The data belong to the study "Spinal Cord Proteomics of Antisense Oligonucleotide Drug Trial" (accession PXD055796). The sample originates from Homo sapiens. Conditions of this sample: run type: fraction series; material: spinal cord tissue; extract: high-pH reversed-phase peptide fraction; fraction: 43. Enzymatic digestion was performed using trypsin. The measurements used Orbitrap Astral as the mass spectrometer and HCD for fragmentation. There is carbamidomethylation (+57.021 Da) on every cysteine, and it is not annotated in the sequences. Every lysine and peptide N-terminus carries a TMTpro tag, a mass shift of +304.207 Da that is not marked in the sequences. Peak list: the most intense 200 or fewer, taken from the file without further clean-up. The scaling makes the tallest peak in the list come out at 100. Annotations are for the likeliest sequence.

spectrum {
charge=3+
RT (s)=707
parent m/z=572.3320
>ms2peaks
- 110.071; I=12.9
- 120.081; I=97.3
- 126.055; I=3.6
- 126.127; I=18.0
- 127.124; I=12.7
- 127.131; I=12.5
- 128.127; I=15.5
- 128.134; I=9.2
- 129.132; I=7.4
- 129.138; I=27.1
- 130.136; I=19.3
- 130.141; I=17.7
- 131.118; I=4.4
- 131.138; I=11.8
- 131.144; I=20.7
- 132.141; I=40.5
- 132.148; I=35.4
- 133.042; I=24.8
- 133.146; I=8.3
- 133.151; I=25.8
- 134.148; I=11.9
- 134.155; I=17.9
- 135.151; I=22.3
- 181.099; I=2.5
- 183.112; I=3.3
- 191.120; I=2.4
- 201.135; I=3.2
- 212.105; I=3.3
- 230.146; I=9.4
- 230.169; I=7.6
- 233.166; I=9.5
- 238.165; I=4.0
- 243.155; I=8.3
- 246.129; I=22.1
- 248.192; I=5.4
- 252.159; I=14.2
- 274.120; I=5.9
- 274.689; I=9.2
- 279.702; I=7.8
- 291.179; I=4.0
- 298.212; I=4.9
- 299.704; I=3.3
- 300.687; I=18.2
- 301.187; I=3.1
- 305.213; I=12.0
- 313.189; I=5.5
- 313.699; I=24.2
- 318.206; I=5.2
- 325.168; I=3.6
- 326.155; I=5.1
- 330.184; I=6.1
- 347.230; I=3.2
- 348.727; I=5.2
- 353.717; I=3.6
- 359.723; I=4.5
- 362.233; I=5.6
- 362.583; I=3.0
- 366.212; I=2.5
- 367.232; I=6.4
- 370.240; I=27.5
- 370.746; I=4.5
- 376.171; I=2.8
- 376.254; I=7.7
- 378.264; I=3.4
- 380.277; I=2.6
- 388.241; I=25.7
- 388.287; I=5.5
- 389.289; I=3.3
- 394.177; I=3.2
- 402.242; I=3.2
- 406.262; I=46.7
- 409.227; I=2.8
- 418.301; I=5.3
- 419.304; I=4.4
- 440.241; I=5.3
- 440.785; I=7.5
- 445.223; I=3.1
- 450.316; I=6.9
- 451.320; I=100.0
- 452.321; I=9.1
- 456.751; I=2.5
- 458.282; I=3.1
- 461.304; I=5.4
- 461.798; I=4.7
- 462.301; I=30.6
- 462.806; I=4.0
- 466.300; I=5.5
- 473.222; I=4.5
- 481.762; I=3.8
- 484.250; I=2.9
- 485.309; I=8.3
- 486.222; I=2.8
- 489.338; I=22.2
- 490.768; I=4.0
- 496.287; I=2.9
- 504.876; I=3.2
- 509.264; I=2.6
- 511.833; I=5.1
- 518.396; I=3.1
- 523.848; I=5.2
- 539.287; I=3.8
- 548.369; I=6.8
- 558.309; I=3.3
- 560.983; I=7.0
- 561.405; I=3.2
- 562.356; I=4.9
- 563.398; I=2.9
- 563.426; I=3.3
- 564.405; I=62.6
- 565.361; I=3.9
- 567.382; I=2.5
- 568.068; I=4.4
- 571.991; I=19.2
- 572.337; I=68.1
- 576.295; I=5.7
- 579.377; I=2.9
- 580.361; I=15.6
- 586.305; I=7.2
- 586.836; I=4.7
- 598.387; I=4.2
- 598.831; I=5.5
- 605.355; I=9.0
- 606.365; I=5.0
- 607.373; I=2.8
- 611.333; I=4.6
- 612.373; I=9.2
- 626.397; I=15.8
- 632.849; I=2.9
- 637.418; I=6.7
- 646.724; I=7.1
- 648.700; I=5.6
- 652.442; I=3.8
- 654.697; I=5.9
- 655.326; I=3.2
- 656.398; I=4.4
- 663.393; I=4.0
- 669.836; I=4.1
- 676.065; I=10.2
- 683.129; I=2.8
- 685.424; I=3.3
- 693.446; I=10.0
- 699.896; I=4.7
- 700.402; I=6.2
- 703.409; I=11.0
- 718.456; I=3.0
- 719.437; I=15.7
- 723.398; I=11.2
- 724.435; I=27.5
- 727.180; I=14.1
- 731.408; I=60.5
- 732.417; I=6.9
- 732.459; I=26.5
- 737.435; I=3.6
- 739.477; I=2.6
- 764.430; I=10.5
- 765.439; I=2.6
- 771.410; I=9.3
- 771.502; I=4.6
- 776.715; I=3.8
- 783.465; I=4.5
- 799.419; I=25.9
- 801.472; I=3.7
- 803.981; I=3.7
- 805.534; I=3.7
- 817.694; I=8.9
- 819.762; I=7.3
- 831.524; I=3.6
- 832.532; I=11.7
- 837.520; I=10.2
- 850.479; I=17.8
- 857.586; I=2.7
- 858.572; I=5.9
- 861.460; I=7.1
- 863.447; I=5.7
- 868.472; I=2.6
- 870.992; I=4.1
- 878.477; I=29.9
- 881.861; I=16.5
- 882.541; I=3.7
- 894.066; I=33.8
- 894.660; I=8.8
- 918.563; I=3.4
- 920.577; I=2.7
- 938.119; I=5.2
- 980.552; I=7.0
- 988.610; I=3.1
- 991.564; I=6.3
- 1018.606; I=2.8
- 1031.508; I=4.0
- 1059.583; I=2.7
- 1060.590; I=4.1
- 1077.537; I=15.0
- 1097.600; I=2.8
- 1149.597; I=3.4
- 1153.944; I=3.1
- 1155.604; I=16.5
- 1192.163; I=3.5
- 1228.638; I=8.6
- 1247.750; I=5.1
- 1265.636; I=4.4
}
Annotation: 451.320 [y1], 564.405 [y2], 724.435 [y3], 837.520 [y4], 406.262 [b1], 731.408 [b4], 878.477 [b5], 991.564 [b6], 485.309 [b2-H2O], 378.264 [a1], 703.409 [a4], 850.479 [a5], 572.337 [parent 3+], 326.155 [int PPM], 376.171 [int PMF], 473.222 [int PPMF], 586.305 [int PPMFL], 120.081 [immonium F], 133.042 [immonium C(cam)], 305.213 [whole tag], 126.127 [reporter], 127.124 [reporter], 127.131 [reporter], 128.127 [reporter], 128.134 [reporter], 129.132 [reporter], 129.138 [reporter], 130.136 [reporter], 130.141 [reporter], 131.138 [reporter], 131.144 [reporter], 132.141 [reporter], 132.148 [reporter], 133.146 [reporter], 133.151 [reporter], 134.148 [reporter], 134.155 [reporter], 135.151 [reporter], 452.321 [y1 iso1], 732.417 [b4 iso1]
ID: TPPMFLCIK (very strong)
Mods: only the fixed ones | Molecular formula: C67[13C]14H133N13[15N]4O18S2 | Monoisotopic mass: 1713.9807 Da | Mass error: -3.8 ppm | Bonds covered: 6 of 8 | Protein: Nuclear receptor coactivator 7 (NCOA7, Q8NI08) | Protein positions: 654-662 | Precursor neutral mass: 1713.974 Da | Residues the ladder does not order: P2-M4